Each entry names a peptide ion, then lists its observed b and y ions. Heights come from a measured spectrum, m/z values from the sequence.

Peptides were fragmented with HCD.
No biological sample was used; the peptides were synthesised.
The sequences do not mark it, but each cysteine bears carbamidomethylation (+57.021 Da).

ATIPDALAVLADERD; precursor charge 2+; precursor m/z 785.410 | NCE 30
173.092  10 <b2>
286.176  1 <b3>
290.146  5 <y2>
419.188  33 <y3>
534.215  14 <y4>
569.293  4 <b6>
605.253  31 <y5>
642.825  48 <y12++>
699.367  13 <y13++>
718.337  50 <y6>
817.405  47 <y7>
852.483  1 <b9>
888.442  64 <y8>
1001.526  25 <y9>
1072.563  18 <y10>
1187.590  14 <y11>
1284.643  100 <y12>
1397.727  2 <y13>

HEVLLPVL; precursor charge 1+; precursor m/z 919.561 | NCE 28
267.109  19 <b2>
328.223  9 <y3>
366.177  22 <b3>
441.307  4 <y4>
479.261  55 <b4>
592.345  100 <b5>
689.398  3 <b6>
788.466  8 <b7>

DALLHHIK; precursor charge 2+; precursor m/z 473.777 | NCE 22
147.113  36 <y1>
187.071  36 <b2>
260.197  20 <y2>
300.155  60 <b3>
324.203  18 <y5++>
380.745  77 <y6++>
397.256  34 <y3>
413.239  15 <b4>
416.264  57 <y7++>
534.315  88 <y4>
550.298  22 <b5>
647.399  100 <y5>
687.357  34 <b6>
760.483  32 <y6>
800.441  49 <b7>

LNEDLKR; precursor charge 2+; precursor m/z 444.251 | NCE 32
175.119  42 <y1>
228.134  29 <b2>
266.166  3 <y4++>
303.214  13 <y2>
330.687  5 <y5++>
387.709  38 <y6++>
416.298  45 <y3>
472.204  3 <b4>
531.325  48 <y4>
660.367  86 <y5>
774.410  100 <y6>